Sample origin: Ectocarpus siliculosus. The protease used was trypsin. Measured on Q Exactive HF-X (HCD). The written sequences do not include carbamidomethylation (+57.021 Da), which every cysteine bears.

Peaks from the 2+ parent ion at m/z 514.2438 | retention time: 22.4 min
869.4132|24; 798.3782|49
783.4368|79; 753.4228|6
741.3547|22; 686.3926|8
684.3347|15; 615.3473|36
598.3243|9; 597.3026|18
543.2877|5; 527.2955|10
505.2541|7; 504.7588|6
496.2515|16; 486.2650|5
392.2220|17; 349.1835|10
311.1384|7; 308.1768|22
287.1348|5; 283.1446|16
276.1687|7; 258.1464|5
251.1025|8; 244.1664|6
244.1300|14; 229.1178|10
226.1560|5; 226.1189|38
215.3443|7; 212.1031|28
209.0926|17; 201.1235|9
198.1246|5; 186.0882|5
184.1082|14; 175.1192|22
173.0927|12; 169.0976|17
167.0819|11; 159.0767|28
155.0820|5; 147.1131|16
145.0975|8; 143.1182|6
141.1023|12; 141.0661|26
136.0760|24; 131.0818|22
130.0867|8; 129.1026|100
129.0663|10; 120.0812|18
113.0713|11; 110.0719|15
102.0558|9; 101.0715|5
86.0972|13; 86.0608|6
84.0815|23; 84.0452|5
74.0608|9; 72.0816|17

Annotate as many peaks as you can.
175.1192 is y1, 349.1835 is y3, 496.2515 is y4, 597.3026 is y5, 684.3347 is y6, 741.3547 is y7, 798.3782 is y8, 869.4132 is y9, 159.0767 is b2, 287.1348 is b4, 141.0661 is b2-H2O, 212.1031 is b3-H2O, 131.0818 is a2, 186.0882 is int. AGG, 74.0608 is imm. T, 120.0812 is imm. F

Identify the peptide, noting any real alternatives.
1. GTAGGSTFSSR - 0.99

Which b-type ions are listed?
b2 and b4.